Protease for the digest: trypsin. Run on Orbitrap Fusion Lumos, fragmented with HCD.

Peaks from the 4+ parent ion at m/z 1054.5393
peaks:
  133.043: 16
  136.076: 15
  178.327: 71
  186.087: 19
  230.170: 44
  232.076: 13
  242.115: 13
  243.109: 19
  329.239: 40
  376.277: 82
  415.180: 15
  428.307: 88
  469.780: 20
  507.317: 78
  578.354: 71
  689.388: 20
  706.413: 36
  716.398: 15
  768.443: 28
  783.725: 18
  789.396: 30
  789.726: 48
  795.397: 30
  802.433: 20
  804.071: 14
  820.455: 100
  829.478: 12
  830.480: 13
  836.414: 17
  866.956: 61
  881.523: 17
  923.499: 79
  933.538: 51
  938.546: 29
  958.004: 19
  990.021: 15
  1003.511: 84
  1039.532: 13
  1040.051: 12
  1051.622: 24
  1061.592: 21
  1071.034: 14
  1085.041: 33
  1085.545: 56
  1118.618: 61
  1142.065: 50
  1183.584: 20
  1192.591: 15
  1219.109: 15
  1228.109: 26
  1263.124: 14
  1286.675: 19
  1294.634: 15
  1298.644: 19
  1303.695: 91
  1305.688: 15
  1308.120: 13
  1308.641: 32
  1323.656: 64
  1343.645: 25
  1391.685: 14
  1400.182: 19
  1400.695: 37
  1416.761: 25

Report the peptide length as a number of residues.
Length: 34 residues.

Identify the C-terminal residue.
Lysine [K].

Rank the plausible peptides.
[+229.1629]-VVPENLGLQEGTHELC[+57.0215]YNTAC[+57.0215]ALIGQGQLNQAMK[+229.1629]
Confidence: 0.99

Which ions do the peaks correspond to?
y5 820.46; y10 1303.70; b2 428.31; b16 2+ 1003.51; y1 376.28; b15 2+ 923.50; y2 507.32; y3 578.35; y8 1118.62; b14 2+ 866.96; b17 2+ 13C 1085.55; y6 933.54; b18 2+ 1142.07; tag ion 230.17; b1 329.24; b23 2+ 13C 1400.70; y4 706.41; b17 2+ 1085.04; b7 938.55; b5 768.44; b20 2+ 1228.11; y11 1416.76; b22 2+ 1343.65; b8 1051.62; y7 1061.59; b13 2+ 802.43; y4-NH3 689.39; b19-H2O 2+ 1183.58; b23 2+ 1400.18; y10-NH3 1286.68; int(NQ) 243.11; y16-H2O 2+ 958.00; int(GQ) 186.09; b6 881.52; C(cam) immonium 133.04; b20-H2O 2+ 1219.11; b19 2+ 1192.59; Y immonium 136.08; b23-NH3 2+ 1391.69; int(AC[+57.0215]) 232.08; b21 2+ 1308.12

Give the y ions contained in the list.
y1, y2, y3, y4, y5, y6, y7, y8, y10 and y11.

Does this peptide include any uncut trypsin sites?
No missed sites.